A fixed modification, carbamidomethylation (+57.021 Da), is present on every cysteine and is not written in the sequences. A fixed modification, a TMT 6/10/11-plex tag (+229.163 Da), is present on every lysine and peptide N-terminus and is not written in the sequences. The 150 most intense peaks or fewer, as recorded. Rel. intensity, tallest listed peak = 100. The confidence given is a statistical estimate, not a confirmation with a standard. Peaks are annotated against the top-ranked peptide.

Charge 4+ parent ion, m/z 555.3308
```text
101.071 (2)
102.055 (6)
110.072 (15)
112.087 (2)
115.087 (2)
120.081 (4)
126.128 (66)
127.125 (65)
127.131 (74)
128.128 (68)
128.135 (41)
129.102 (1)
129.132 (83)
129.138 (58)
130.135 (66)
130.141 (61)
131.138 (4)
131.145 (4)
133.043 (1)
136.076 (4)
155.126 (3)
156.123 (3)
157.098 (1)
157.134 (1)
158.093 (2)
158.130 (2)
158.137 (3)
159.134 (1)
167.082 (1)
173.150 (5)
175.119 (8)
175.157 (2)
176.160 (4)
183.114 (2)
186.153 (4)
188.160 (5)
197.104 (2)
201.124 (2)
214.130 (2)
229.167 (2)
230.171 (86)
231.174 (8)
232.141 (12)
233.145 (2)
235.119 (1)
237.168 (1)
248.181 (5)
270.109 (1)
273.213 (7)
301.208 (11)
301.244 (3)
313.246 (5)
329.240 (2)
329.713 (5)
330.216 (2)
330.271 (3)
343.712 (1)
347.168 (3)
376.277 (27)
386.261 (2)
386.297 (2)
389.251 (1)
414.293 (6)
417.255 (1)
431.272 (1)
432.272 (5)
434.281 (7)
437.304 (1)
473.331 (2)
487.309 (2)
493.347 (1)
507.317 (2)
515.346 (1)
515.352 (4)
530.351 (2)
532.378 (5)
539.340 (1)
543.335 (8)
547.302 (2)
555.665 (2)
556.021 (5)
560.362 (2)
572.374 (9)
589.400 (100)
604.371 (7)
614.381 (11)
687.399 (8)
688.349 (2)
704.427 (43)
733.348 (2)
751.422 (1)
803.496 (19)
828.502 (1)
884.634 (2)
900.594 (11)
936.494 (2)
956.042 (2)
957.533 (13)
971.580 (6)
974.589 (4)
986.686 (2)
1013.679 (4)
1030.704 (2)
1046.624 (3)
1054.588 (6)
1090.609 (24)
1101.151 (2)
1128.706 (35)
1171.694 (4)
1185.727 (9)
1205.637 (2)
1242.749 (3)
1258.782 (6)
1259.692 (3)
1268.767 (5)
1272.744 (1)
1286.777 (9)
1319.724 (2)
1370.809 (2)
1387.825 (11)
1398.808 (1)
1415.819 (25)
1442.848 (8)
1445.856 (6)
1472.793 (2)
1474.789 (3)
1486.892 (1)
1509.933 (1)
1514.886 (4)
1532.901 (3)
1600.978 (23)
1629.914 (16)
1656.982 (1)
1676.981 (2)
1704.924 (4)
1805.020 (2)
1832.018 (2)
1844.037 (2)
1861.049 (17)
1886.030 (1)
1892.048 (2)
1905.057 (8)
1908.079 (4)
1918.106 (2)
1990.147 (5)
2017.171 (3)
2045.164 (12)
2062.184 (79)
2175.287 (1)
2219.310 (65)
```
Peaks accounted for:
102.055,Imm-E
112.087,Imm-R-17
126.128,reporter
127.125,reporter
127.131,reporter
128.128,reporter
128.135,reporter
129.132,reporter
129.138,reporter
130.135,reporter
130.141,reporter
131.138,reporter
131.145,reporter
214.130,internal-GR
230.171,cleaved tag
231.174,cleaved tag isotope
273.213,a1
301.208,b1
376.277,y1
386.297,a2
414.293,b2
487.309,internal-EK
515.352,y2-17
532.378,y2
543.335,b3
572.374,y3-17
589.400,y3
687.399,y4-17
704.427,y4
803.496,y5
900.594,b4
1013.679,b5
1090.609,y8
1128.706,b6
1185.727,b7
1205.637,y9
1258.782,a8
1268.767,b8-18
1286.777,b8
1387.825,a9
1415.819,b9
1486.892,a10
1514.886,b10
1629.914,b11
1805.020,y12
1918.106,y13
Best match: ALEKLDGTEVN(deam)GRK
Conf.: 0.99
Close rivals: none
Modifications: deamidation on N11; Elemental formula: C88[13C]12H171N22[15N]3O30; Precursor mass error: +0.2 ppm; Matched intensity: 69%; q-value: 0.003; Source protein: Serine/arginine-rich splicing factor 4 (SRSF4, Q08170); Precursor neutral mass: 2217.294 Da; Order not fixed by the main ion series: none

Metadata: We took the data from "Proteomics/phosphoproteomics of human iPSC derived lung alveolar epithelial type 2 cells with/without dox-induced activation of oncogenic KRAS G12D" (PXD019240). The sample under study is from Homo sapiens. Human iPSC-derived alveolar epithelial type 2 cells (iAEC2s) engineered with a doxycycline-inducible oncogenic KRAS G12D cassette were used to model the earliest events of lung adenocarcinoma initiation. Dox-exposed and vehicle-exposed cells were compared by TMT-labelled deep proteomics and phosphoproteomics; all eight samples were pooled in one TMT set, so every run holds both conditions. Sample details: strain: iPSC line with NKX2-1 GFP and SFTPC tdTomato reporters; material: iPSC-derived alveolar epithelial type 2 cells; genotype: doxycycline-inducible KRAS G12D in AAVS1; extract: whole proteome; tmt mix: doxycycline vs vehicle. Proteins were proteolysed with trypsin. For these measurements the instrument was Q Exactive HF-X. Where isotope peaks gave a fragment's charge, it was converted to its singly charged m/z.